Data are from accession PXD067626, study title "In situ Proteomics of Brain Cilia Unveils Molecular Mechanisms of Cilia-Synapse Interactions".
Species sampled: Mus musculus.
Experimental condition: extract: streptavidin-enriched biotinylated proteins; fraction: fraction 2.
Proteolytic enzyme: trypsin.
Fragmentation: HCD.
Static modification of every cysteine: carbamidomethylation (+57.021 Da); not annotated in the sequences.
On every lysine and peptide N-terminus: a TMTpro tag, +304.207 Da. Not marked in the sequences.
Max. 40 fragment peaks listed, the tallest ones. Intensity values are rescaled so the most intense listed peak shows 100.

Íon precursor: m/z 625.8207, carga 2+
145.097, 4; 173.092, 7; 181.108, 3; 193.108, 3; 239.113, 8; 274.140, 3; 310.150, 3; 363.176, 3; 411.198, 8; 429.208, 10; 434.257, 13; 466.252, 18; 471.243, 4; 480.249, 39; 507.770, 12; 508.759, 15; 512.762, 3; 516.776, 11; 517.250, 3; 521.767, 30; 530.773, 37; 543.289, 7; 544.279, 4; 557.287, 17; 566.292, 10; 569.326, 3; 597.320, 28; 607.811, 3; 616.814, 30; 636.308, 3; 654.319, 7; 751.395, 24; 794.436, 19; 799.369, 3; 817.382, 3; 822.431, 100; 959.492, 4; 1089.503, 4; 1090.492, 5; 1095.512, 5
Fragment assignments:
429.208 y4
654.319 y7
817.382 y8
434.257 b1
597.320 b2
751.395 b4
822.431 b5
959.492 b6
480.249 b6++
530.773 b7++
566.292 b8++
173.092 y2-H2O
274.140 y3-H2O
411.198 y4-H2O
636.308 y7-H2O
799.369 y8-H2O
471.243 b6-H2O++
521.767 b7-H2O++
557.287 b8-H2O++
569.326 a2
794.436 a5
616.814 precursor-H2O++
239.113 internal-HT
310.150 internal-AHT
363.176 internal-PGAH
Best hit: EYPGAHTAT
Estimated confidence: 99%
Modified residues: only the fixed ones; Molecular formula: C49[13C]7H84N12[15N]2O18; Calculated mass: 1249.6264 Da; Precursor error: +0.4 ppm; Bond coverage: 7 of 8; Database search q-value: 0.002; Taxon: Mus musculus; Stretches of unproven order: P3-G4